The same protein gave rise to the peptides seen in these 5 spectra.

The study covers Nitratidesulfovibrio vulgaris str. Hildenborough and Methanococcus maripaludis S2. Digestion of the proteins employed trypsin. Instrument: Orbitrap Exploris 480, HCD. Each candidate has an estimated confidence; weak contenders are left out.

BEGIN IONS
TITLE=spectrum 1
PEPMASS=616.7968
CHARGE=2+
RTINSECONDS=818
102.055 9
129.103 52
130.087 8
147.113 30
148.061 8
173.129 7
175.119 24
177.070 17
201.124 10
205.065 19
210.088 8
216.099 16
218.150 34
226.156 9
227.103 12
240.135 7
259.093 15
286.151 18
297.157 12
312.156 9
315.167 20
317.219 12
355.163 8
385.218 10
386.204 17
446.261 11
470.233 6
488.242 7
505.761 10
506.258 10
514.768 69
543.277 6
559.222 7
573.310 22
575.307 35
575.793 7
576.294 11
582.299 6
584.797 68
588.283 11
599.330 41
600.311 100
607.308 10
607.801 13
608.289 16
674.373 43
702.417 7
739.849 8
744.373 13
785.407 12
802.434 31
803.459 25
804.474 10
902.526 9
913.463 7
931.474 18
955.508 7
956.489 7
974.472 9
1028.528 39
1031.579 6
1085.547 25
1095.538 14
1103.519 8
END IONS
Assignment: M(ox)GPEQVEEVAK
Assignment confidence: 0.99
Lower-ranked matches: none
Fragment matches:
E immonium: 102.055
y(1)-H2O: 129.103
y(1)-NH3: 130.087
y(1): 147.113
a(2): 177.070
y(2)-NH3: 201.124
b(2): 205.065
y(2): 218.150
internal-PE: 227.103
internal-EE: 259.093
y(3): 317.219
internal-PEQ: 355.163
y(4): 446.261
y(9)-H2O 2+: 505.761
y(9)-NH3 2+: 506.258
y(9) 2+: 514.768
y(10) 2+: 543.277
b(5): 559.222
y(5): 575.307
parent-CH4SO 2+: 584.797
y(6): 674.373
y(7)-NH3: 785.407
y(7): 802.434
y(8)-H2O: 913.463
y(8): 931.474
y(9): 1028.528
y(10): 1085.547

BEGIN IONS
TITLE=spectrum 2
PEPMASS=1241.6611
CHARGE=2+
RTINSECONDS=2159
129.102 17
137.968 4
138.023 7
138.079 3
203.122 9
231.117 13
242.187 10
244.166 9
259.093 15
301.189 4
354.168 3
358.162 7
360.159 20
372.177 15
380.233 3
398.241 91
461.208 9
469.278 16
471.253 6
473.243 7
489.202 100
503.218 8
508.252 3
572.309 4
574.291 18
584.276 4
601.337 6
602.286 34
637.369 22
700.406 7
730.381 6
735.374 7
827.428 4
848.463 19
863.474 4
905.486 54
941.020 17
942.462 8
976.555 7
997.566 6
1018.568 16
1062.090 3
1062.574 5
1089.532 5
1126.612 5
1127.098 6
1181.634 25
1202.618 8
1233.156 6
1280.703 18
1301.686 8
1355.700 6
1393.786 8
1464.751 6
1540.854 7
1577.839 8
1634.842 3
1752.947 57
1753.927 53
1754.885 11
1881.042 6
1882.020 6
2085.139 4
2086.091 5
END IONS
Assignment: MVEEIKPDFIVYIGPNPAAPGPK
Assignment confidence: 0.99
Lower-ranked matches: none
Fragment matches:
y(1)-H2O: 129.102
a(2): 203.122
b(2): 231.117
internal-IK: 242.187
y(2): 244.166
internal-EE: 259.093
y(3): 301.189
internal-EEI-H2O: 354.168
internal-VEE: 358.162
b(3): 360.159
internal-EEI: 372.177
y(4)-H2O: 380.233
y(4): 398.241
a(4): 461.208
y(5): 469.278
internal-PDFI: 473.243
b(4): 489.202
internal-PDFIV: 572.309
a(5): 574.291
b(5)-H2O: 584.276
b(5): 602.286
y(7): 637.369
b(6): 730.381
internal-PDFIVY: 735.374
b(7): 827.428
y(9): 848.463
y(10): 905.486
y(18) 2+: 941.020
b(8): 942.462
y(19) 2+: 997.566
y(11): 1018.568
y(20) 2+: 1062.090
b(9): 1089.532
y(21) 2+: 1126.612
y(12): 1181.634
b(10): 1202.618
parent-NH3 2+: 1233.156
y(13): 1280.703
b(11): 1301.686
y(14): 1393.786
b(12): 1464.751
y(15): 1540.854
b(13): 1577.839
b(14): 1634.842
y(17): 1752.947
y(18): 1881.042

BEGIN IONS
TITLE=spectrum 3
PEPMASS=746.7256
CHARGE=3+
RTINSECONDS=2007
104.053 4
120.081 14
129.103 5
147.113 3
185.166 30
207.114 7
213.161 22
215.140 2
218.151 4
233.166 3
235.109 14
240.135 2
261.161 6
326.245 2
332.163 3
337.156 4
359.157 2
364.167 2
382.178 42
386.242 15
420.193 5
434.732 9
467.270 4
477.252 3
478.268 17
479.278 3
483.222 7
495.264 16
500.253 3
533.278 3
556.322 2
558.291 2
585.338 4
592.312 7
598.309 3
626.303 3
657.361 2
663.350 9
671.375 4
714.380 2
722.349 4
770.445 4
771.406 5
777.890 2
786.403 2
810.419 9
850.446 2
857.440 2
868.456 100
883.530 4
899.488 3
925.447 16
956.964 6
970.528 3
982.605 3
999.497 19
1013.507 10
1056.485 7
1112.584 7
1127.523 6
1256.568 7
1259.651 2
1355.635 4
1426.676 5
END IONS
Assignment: IVITEQKAVEAMDFANPYAK
Assignment confidence: 0.99
Lower-ranked matches: none
Fragment matches:
M immonium: 104.053
F immonium: 120.081
y(1)-H2O: 129.103
y(1): 147.113
a(2): 185.166
b(2): 213.161
y(2): 218.151
b(3): 326.245
internal-PYA: 332.163
internal-TEQ: 359.157
y(4): 478.268
b(10) 2+: 556.322
y(5): 592.312
b(12) 2+: 657.361
y(6): 663.350
y(14) 2+: 777.890
y(7): 810.419
b(8): 883.530
y(8): 925.447
y(17) 2+: 956.964
b(9): 982.605
y(18) 2+: 1013.507
y(9): 1056.485
y(10): 1127.523
y(11): 1256.568
y(12): 1355.635
y(13): 1426.676
Probable co-eluting peptide: SFFLMPGEAQPAAK [z=2] - b(2) 235.109, b(3) 382.178, y(4) 386.242, b(4) 495.264, y(6) 585.338, b(5) 626.303, y(7) 714.380, y(8) 771.406, y(9) 868.456, y(10) 999.497, y(11) 1112.584, y(12) 1259.651

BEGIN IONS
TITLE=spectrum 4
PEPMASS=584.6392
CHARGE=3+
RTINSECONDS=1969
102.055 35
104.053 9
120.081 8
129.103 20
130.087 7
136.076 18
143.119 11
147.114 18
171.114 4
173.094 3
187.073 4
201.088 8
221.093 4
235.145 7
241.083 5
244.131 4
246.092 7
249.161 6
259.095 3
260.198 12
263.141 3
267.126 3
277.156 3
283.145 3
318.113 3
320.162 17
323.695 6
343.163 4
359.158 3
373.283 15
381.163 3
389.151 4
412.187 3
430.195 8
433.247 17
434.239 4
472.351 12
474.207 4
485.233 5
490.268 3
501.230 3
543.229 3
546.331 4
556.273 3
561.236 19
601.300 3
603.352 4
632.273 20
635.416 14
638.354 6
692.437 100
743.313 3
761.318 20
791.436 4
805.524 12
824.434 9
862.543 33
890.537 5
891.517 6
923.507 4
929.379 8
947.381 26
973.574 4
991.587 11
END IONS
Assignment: DKDAMAEEGLGYVLIK
Assignment confidence: 0.99
Lower-ranked matches: none
Fragment matches:
E immonium: 102.055
M immonium: 104.053
y(1)-H2O: 129.103
y(1)-NH3: 130.087
Y immonium: 136.076
internal-GL-CO: 143.119
y(1): 147.114
internal-GL: 171.114
internal-AE-CO: 173.094
internal-DA: 187.073
internal-AE: 201.088
internal-GY: 221.093
internal-YV-CO: 235.145
internal-EE-H2O: 241.083
b(2): 244.131
internal-EE: 259.095
y(2): 260.198
internal-YV: 263.141
internal-DAM: 318.113
internal-GYV: 320.162
b(3): 359.158
y(3): 373.283
b(7) 2+: 381.163
internal-DAMA: 389.151
b(4)-H2O: 412.187
b(4): 430.195
internal-LGYV: 433.247
y(4): 472.351
b(5)-H2O: 543.229
b(5): 561.236
b(6): 632.273
y(5): 635.416
y(6): 692.437
b(7)-H2O: 743.313
b(7): 761.318
y(7): 805.524
y(8): 862.543
b(9)-H2O: 929.379
b(9): 947.381
y(9)-H2O: 973.574
y(9): 991.587

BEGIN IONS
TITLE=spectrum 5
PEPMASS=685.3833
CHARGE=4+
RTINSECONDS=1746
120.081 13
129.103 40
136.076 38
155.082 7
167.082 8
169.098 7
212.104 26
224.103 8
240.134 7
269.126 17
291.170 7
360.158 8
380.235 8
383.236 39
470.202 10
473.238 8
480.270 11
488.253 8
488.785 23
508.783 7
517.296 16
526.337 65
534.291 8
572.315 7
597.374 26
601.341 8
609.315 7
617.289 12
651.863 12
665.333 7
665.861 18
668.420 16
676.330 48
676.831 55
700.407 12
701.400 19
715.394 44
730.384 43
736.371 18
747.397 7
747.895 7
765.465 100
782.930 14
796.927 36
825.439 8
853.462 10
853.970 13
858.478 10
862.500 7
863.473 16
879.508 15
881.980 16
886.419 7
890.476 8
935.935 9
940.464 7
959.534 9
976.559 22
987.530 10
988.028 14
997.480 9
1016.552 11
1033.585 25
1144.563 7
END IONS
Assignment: KMVEEIKPDFIVYIGPNPAAPGPKK
Assignment confidence: 0.99
Lower-ranked matches: none
Fragment matches:
F immonium: 120.081
y(1)-H2O: 129.103
Y immonium: 136.076
internal-GP: 155.082
internal-PA: 169.098
internal-PN: 212.104
internal-PAA: 240.134
internal-GPN: 269.126
internal-MVE: 360.158
y(8) 2+: 383.236
internal-PDFI: 473.238
y(10)-NH3 2+: 480.270
b(4): 488.253
y(10) 2+: 488.785
y(11)-NH3 2+: 508.783
y(11) 2+: 517.296
y(5): 526.337
y(6): 597.374
b(10) 2+: 609.315
b(11) 2+: 665.861
b(12) 2+: 715.394
b(6): 730.384
y(8): 765.465
b(13) 2+: 796.927
b(14) 2+: 853.462
b(14) 2+ 13C: 853.970
b(7): 858.478
y(9): 879.508
b(15) 2+: 881.980
y(10)-NH3: 959.534
y(10): 976.559
b(17) 2+: 987.530
b(17) 2+ 13C: 988.028
y(11)-NH3: 1016.552
y(11): 1033.585
Probable co-eluting peptide: QPFGGFAMSGVGSK [z=2] - y(3) 291.170, y(6) 534.291, y(7) 665.333, y(8) 736.371, y(10) 940.464, y(11) 997.480

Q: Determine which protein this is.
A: F420-dependent methylenetetrahydromethanopterin dehydrogenase (mtd, Q6M099, Methanococcus maripaludis).

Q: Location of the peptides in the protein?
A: MGPEQVEEVAK (43-53), KMVEEIKPDFIVYIGPNPAAPGPKK (54-78), MVEEIKPDFIVYIGPNPAAPGPK (55-77), DKDAMAEEGLGYVLIK (101-116), IVITEQKAVEAMDFANPYAK (175-194).

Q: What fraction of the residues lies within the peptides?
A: 72 of 277 residues covered (26%).